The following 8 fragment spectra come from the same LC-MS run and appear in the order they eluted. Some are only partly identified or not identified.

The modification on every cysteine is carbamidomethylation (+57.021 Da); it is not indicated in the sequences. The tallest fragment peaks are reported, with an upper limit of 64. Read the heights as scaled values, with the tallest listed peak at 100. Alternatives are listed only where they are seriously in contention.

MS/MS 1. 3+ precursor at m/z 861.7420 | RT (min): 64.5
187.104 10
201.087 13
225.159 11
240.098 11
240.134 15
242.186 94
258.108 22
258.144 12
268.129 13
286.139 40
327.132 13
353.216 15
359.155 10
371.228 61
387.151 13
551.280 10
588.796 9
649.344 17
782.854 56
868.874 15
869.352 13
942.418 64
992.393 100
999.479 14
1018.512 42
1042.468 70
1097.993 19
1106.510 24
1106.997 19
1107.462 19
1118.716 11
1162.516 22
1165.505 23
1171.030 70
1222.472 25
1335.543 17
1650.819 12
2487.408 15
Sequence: IKEVTEEVAN(deam)KVSCAMTDEICR
Confidence: tentative, 50%
Next best: IKEVTEEVANKVSCAMTDEICR selected as M+1 (doubtful, 5%)
Peak identities (first sequence): 242.186 (b2), 942.418 (y16²⁺), 371.228 (b3), 286.139 (int. VAN(deam)), 1162.516 (y20-H2O²⁺), 1097.993 (y19-H2O²⁺), 1106.997 (y19²⁺), 353.216 (b3-H2O), 225.159 (b2-NH3)

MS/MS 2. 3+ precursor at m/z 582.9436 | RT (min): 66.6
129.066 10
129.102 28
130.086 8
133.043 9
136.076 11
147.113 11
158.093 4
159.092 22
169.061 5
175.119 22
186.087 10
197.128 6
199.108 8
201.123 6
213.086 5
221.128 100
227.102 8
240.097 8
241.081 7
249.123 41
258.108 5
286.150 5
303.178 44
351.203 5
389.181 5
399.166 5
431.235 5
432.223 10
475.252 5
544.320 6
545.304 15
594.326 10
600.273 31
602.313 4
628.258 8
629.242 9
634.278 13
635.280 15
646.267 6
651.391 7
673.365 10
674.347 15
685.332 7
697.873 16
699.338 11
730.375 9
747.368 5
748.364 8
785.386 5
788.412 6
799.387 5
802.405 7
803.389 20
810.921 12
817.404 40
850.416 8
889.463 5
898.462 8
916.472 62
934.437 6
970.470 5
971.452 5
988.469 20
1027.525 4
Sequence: LSDDNTIGQEEIQ(deam)QR
Confidence: fairly confident, 95%
Peak identities: 303.178 (y2), 175.119 (y1), 803.389 (y6), 988.469 (y8), 674.347 (y5), 545.304 (y4), 432.223 (y3), 629.242 (b6-NH3), 628.258 (b6-H2O), 646.267 (b6), 201.123 (b2), 286.150 (y2-NH3), 785.386 (y6-H2O), 158.093 (y1-NH3)

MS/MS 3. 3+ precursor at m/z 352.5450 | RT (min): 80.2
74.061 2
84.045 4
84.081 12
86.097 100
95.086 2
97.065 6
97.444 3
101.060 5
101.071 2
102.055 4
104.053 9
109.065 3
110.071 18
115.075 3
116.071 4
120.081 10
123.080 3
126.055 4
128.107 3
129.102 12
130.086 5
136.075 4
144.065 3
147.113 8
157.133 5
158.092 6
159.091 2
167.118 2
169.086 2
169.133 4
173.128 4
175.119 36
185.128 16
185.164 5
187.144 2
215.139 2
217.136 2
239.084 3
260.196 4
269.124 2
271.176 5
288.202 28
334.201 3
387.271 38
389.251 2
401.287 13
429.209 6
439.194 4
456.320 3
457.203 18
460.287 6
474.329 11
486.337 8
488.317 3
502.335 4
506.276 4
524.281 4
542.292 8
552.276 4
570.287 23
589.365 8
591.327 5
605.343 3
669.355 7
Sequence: (ac)-ERELVVLR
Confidence: doubtful, 30%
Peak identities: 86.097 (imm L/I), 387.271 (y3), 175.119 (y1), 288.202 (y2), 570.287 (b4), 457.203 (b3), 486.337 (y4), 542.292 (a4), 669.355 (b5), 158.092 (y1-NH3), 429.209 (a3), 271.176 (y2-NH3), 102.055 (imm E), 439.194 (b3-H2O), 552.276 (b4-H2O), 84.045 (imm E-H2O), 144.065 (a1)

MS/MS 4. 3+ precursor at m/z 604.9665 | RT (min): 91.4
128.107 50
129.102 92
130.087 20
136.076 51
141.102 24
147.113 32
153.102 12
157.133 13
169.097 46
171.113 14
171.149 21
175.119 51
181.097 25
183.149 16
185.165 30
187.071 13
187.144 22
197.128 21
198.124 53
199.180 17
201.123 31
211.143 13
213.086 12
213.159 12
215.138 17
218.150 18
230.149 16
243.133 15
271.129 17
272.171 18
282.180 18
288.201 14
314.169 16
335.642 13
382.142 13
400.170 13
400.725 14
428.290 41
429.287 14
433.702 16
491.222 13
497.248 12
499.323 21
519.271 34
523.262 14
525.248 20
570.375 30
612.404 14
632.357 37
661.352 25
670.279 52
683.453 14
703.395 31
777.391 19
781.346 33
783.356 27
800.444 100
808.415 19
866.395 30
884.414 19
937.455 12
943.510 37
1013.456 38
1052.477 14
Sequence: (+26)-AGDREDITEPAICALR
Confidence: leaning, 65%
Peak identities: 800.444 (y7), 670.279 (b6), 175.119 (y1), 1013.456 (b9), 632.357 (y5), 519.271 (y4), 703.395 (y6), 866.395 (b8-H2O), 783.356 (b7), 884.414 (b8), 282.180 (int. PAI), 433.702 (b8-H2O²⁺), 400.725 (y7²⁺), 288.201 (y2), 335.642 (b6²⁺)

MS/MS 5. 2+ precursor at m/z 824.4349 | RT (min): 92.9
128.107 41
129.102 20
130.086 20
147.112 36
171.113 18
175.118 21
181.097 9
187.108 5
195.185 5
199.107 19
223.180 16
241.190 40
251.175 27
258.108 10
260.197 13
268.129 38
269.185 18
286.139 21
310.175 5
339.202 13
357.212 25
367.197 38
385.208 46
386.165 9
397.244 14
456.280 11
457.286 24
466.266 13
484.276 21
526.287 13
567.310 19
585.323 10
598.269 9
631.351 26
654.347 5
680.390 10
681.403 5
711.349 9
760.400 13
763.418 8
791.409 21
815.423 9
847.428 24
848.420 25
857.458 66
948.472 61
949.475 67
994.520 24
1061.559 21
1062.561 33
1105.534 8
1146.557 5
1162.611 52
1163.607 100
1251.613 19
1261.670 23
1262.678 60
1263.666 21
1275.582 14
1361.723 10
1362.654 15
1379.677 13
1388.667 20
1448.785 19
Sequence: (ac)-LIQEQHPEEELIK
Confidence: leaning, 80%
Peak identities: 857.458 (y7), 128.107 (a1), 241.190 (a2), 147.112 (y1), 251.175 (b2-H2O), 994.520 (y8), 791.409 (b6), 130.086 (y1-NH3), 1388.667 (b11), 129.102 (y1-H2O), 1251.613 (y10), 269.185 (b2), 1362.654 (y11-NH3), 397.244 (b3), 1275.582 (b10), 760.400 (y6), 1379.677 (y11), 260.197 (y2), 526.287 (b4), 386.165 (int. QEQ), 815.423 (prec-H2O²⁺), 598.269 (int. PEEEL), 654.347 (b5)

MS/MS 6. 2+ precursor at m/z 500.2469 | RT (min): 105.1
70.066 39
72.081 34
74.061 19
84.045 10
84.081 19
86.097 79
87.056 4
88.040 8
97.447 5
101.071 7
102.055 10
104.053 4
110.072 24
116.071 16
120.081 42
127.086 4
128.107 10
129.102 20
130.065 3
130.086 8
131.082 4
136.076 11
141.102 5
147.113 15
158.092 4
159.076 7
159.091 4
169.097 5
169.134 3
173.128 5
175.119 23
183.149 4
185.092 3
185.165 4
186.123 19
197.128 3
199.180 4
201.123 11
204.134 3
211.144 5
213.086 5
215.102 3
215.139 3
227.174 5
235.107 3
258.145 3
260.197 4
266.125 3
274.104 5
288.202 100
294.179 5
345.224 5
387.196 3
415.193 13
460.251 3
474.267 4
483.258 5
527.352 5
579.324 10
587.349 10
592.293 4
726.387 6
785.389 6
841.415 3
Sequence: TGDFGFSLR
Confidence: confident, 98%
Peak identities: 288.202 (y2), 86.097 (imm L/I), 120.081 (imm F), 175.119 (y1), 74.061 (a1), 201.123 (int. SL), 579.324 (y5), 88.040 (imm D), 159.076 (b2), 726.387 (y6), 274.104 (b3), 173.128 (int. SL-CO), 158.092 (y1-NH3), 131.082 (a2), 235.107 (int. FS), 841.415 (y7)

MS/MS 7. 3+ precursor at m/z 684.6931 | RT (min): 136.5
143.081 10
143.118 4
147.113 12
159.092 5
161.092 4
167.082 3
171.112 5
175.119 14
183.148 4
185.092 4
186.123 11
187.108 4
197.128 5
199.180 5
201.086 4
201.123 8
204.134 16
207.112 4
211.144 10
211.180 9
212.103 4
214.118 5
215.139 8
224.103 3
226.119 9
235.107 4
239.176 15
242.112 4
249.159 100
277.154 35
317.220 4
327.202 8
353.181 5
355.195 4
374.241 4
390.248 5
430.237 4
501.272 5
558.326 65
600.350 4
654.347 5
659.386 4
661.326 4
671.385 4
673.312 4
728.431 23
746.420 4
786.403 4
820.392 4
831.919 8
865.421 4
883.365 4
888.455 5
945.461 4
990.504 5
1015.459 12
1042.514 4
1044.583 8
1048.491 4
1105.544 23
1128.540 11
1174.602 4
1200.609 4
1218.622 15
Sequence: LYLN(deam)SNKLDFDGLPSGIGK
Confidence: tentative, 50%
Next best: LYLNSN(deam)KLDFDGLPSGIGK (tentative, 45%)
Peak identities (first sequence): 249.159 (a2), 558.326 (y6), 277.154 (b2), 728.431 (y8), 1105.544 (y11), 204.134 (y2), 1218.622 (y12), 147.113 (y1), 186.123 (y2-H2O), 211.144 (int. LP), 831.919 (y16²⁺), 327.202 (y7-H2O²⁺), 888.455 (y17²⁺), 171.112 (int. GL), 355.195 (int. GLPS), 143.118 (int. GL-CO), 183.148 (int. LP-CO), 1200.609 (y12-H2O), 242.112 (int. PSG), 374.241 (y4), 185.092 (int. PS), 187.108 (y2-NH3), 317.220 (y3), 167.082 (int. PS-H2O), 224.103 (int. PSG-H2O)

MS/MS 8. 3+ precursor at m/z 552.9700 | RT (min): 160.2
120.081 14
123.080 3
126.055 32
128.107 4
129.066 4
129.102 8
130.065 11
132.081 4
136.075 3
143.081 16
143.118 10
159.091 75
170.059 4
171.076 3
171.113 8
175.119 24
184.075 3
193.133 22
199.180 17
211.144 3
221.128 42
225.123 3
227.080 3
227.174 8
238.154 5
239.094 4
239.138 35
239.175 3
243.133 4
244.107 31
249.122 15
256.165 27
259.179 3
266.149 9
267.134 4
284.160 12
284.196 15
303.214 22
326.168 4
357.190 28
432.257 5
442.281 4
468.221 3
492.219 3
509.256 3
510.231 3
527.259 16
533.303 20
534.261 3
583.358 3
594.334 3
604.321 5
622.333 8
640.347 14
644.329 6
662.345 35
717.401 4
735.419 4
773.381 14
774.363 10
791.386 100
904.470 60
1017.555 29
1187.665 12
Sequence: (ac)-QLWGLLIEETEKR
Confidence: fairly confident, 85%
Peak identities: 791.386 (y6), 159.091 (imm W), 904.470 (y7), 662.345 (y5), 244.107 (int. WG), 1017.555 (y8), 357.190 (int. LWG), 256.165 (a2), 175.119 (y1), 303.214 (y2), 533.303 (y4), 199.180 (int. LL-CO), 143.081 (a1), 527.259 (b4), 284.196 (int. GLL), 640.347 (b5), 773.381 (y6-H2O), 1187.665 (y10), 284.160 (b2), 143.118 (int. GL-CO), 774.363 (y6-NH3), 266.149 (b2-H2O), 227.174 (int. LL), 622.333 (b5-H2O), 171.113 (int. GL), 644.329 (y5-H2O), 432.257 (y3), 267.134 (b2-NH3), 243.133 (int. IE), 735.419 (b6-H2O), 510.231 (b4-NH3), 225.123 (int. IE-H2O), 171.076 (b1), 594.334 (y10²⁺)

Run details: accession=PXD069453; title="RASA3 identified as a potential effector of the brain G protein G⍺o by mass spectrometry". Origin (species): Mus musculus. The study asks whether activated Gαo directly binds effector proteins in the brain. Gαo complexes were immunopurified from mouse brain lysates pretreated with GDP or GTPγS, with control IgG immunoprecipitations as negative controls, in triplicate, and analysed by LC-MS/MS to find proteins enriched with active Gαo. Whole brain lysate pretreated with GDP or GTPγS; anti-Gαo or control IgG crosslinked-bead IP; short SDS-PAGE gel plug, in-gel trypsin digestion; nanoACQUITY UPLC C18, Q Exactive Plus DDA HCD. Conditions of this sample: material: whole brain lysate immunoprecipitate; treatment: anti-Gαo IP, GDP; dose: 100 µM nucleotide; extract: gel plug in-gel tryptic digest. The digestion used trypsin. Fragmentation was carried out by HCD, with Q Exactive Plus as the instrument.